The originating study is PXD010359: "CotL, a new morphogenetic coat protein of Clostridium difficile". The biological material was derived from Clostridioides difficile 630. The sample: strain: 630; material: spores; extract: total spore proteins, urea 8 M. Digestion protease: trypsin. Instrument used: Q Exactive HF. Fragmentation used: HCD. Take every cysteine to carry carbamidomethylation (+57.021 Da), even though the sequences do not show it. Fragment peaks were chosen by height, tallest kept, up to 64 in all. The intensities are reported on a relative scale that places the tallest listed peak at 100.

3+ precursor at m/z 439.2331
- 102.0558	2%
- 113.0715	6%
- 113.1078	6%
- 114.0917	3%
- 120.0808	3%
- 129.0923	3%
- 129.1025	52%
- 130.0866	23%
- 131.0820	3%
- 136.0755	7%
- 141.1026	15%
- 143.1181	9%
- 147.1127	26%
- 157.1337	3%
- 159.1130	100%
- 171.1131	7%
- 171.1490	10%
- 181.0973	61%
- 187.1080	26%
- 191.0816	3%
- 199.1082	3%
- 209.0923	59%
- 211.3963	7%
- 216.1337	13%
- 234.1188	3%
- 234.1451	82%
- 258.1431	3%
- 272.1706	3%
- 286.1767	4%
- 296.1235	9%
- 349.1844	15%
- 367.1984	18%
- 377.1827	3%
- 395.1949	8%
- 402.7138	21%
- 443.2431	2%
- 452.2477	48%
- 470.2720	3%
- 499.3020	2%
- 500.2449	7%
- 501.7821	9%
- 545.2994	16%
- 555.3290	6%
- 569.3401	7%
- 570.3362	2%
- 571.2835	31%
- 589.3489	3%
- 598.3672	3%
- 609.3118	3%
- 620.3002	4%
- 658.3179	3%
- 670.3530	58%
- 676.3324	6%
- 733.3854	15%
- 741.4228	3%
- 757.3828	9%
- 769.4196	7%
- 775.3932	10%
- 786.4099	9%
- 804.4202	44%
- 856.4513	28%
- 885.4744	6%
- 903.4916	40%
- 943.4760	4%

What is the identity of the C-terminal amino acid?
K = lysine.

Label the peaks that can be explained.
y1 +K (147.1127), y2 +S (234.1451), y5 +RDD (620.3002), y6 +I (733.3854), y6 2+ (367.1984), y7 +A (804.4202), y7 2+ (402.7138), y8 +V (903.4916), y8 2+ (452.2477), y9 2+ +V (501.7821), y10 2+ +S (545.2994), y1-H2O (129.1025), y1-NH3 (130.0866), y2-H2O (216.1337), y7-H2O (786.4099), y8-H2O (885.4744), y8-H2O 2+ (443.2431), b2-H2O (209.0923), b3-H2O (296.1235), b4-H2O (395.1949), a1 (102.0558), a2 (199.1082), internal-VA-CO (143.1181), internal-SV-CO (159.1130), internal-VA (171.1131), internal-SV (187.1080), internal-SVV (286.1767), internal-IRDD (500.2449)

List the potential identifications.
EPSVVAIRDDSK
Certainty: 99%
Competing matches: none in contention

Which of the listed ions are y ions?
y1, y2, y5, y6, y7, y8, y9 and y10.

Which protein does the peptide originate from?
Cell shape-determining protein MreB (mreB2, Q18B05), residues 44 to 55.

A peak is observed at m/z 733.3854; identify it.
The ion y6 gives the peak at m/z 733.3854; it corresponds to the last 6 residues (IRDDSK), charge 1+.